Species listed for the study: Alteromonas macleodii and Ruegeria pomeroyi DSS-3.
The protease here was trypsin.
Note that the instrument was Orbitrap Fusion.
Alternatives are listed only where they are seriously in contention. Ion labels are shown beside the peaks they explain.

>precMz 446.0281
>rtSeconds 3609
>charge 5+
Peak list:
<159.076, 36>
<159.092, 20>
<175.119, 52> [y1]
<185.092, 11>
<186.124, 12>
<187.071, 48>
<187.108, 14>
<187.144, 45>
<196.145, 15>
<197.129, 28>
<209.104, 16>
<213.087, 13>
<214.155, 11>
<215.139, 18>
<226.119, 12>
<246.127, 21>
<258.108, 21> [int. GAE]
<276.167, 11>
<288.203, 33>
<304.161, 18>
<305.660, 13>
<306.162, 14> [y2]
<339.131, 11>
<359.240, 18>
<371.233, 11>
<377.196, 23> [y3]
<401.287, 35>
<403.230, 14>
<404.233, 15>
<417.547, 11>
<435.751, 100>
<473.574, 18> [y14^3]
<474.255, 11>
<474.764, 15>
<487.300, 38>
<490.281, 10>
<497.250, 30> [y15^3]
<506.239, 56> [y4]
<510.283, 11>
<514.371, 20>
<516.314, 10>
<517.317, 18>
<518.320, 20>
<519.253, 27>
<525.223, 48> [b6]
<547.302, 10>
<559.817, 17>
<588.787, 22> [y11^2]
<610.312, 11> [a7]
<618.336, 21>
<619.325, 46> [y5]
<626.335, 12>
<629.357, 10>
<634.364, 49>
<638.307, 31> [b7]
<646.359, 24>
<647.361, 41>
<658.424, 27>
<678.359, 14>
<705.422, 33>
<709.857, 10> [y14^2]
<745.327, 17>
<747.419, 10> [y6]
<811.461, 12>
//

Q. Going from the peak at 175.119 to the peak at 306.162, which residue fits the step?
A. A difference of 131.043 is observed; it matches methionine (M), residue mass 131.040.

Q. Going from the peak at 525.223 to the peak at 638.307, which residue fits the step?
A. The gap amounts to 113.084; the matching residue is leucine or isoleucine (L/I) at residue mass 113.084.

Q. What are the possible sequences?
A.
#1 MGHAGAIVAGGKGGAEDKIEAMR (firm)